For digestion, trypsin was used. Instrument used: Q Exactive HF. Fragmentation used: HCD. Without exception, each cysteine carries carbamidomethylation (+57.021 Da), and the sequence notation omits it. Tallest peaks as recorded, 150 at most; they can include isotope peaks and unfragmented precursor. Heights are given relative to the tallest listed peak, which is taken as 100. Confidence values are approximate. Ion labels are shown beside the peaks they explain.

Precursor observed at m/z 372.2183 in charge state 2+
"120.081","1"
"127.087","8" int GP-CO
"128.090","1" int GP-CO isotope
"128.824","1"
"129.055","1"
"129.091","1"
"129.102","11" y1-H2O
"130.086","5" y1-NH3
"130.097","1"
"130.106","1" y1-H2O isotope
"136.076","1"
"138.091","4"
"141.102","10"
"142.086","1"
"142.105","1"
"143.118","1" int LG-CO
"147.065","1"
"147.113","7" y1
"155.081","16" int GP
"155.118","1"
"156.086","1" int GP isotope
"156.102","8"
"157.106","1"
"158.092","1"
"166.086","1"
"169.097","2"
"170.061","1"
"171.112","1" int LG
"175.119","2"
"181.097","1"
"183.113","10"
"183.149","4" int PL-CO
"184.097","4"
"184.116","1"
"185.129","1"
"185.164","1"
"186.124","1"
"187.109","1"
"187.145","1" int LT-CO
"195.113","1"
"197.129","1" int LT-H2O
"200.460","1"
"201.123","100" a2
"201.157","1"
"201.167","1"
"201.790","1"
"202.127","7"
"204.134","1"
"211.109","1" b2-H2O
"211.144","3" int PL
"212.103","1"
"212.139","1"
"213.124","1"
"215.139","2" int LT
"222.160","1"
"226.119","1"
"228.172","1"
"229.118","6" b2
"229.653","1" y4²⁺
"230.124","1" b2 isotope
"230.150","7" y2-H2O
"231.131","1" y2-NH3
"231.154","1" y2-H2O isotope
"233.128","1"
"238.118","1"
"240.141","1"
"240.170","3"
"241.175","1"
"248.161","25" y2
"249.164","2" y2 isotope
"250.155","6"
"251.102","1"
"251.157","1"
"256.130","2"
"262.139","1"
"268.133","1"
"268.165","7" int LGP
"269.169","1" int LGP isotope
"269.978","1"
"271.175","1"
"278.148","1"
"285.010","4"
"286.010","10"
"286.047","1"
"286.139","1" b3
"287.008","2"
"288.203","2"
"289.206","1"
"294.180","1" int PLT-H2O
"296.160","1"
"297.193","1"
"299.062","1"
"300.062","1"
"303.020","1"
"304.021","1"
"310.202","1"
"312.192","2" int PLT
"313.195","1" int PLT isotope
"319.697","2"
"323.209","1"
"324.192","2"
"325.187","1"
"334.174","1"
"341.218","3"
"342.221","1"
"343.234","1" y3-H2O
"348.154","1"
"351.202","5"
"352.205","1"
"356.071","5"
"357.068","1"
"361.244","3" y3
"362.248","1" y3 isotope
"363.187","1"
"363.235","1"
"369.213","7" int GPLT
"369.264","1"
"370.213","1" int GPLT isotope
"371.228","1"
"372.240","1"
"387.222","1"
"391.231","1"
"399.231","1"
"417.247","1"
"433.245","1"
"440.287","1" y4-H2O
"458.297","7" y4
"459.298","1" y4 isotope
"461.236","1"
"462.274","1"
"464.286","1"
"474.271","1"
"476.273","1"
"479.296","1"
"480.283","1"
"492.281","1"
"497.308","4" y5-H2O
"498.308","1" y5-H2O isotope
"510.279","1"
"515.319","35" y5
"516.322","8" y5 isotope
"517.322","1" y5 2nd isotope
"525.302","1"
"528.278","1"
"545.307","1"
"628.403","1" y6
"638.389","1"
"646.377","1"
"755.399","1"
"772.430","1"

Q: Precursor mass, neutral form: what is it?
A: Take the m/z, subtract 1.00728, multiply what remains by 2, and you get 742.422 Da.

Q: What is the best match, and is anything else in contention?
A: DLGPLTK - near certain

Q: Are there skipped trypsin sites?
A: Zero missed sites.

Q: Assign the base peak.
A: For m/z 201.123, the assignment is a2: the first 2 residues (DL), charge 1+, minus CO.

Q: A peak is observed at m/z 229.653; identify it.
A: What appears at m/z 229.653 is y4²⁺, namely the last 4 residues (PLTK), charge 2+.

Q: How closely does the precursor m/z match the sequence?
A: The theoretical value, m/z 372.2185, yields a relative error of -0.6 ppm.